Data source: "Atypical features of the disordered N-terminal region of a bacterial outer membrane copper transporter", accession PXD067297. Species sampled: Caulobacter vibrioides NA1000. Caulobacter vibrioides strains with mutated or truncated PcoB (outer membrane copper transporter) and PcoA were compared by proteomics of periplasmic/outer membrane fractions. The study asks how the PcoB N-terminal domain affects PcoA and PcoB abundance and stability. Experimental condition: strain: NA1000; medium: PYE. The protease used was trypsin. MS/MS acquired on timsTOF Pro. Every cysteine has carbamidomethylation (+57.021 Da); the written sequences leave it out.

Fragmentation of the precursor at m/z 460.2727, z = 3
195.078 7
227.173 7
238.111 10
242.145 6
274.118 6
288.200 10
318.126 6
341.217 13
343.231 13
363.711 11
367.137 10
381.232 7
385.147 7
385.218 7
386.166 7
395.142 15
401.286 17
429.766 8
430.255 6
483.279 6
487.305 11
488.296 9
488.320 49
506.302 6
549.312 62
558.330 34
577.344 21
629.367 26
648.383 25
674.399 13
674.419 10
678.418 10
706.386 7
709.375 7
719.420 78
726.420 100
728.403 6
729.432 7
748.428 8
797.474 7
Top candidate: IAGVLQAPAAQLAR
Est. probability: 90%
Molecular formula: C61H107N19O17
Calculated monoisotopic mass: 1377.8092 Da
Precursor mass error: -9.4 ppm
Share of listed intensity explained: 31%
Backbone bonds with an ion: 7 of 13
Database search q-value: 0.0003
From protein: Large ribosomal subunit protein uL10 (rplJ, B8GZW1)
Position in protein: 148-161
Organism: Caulobacter vibrioides
What each peak is: 242.15 is b3, 341.22 is b4, 363.71 is y7^2, 487.31 is y4, 558.33 is y5, 629.37 is y6, 726.42 is y7, 797.47 is y8